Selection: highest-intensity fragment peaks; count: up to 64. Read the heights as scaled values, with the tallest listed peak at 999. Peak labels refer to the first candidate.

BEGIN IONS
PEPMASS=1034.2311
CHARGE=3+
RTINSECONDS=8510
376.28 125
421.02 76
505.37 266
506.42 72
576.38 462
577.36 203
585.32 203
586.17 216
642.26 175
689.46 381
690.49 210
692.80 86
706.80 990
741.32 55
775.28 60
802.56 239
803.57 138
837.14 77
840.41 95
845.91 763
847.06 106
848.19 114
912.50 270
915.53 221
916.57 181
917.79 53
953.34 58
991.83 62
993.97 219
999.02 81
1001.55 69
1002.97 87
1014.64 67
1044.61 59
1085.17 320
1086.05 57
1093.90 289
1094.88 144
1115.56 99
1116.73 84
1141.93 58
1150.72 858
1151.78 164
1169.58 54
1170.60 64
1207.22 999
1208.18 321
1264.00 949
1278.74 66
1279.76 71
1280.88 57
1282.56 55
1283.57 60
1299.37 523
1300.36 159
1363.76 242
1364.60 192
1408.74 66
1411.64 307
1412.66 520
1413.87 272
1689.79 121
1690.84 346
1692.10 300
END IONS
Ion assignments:
y1 +K[+229.1629]: 376.28
y2 +E: 505.37
y3 +A: 576.38
y4 +I: 689.46
y5 +L: 802.56
y6 +L: 915.53
y7 +V: 1014.64
y9 +YT: 1278.74
y13(2+): 845.91
b5: 741.32
b6 +V: 840.41
b6(2+): 421.02
b9 +LTD: 1169.58
b9(2+): 585.32
b10 +L: 1282.56
b10(2+): 642.26
b11 +E: 1411.64
b11(2+): 706.80
b16(2+): 993.97
b18(2+) +TV: 1093.90
y2 isotope: 506.42
y3 isotope: 577.36
y4 isotope: 690.49
y5 isotope: 803.57
Proposed sequence: [+229.1629]-DATSHVLTDLEPGQEYTVLLIAEK[+229.1629] 99%
Chemical formula: C133[13C]8H228N30[15N]2O45
Calculated monoisotopic mass: 3099.6745 Da
Precursor error: -1.0 ppm
Explained intensity: 40%
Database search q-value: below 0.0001
Protein match: Tenascin (Tnc, Q80YX1)
Taxon: Mus musculus
Order taken from the database: D1-H5, L7-D9, P12-E15

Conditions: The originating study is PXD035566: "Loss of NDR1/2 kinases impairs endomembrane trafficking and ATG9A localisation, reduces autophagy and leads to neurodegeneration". This sample is of Mus musculus origin. Sample conditions: strain: C57BL/6J background; material: hippocampus; time: postnatal day 20; extract: total proteome (phospho-enrichment flow-through), high-pH reversed-phase fraction; tmt mix: 5 control and 5 Ndr1/2 double knockout hippocampi; fraction: high-pH fraction 4. The proteins were cleaved with trypsin. Instrument = Orbitrap Eclipse; fragmentation = CID. MS2 resolution: low (0.5 m/z tolerance).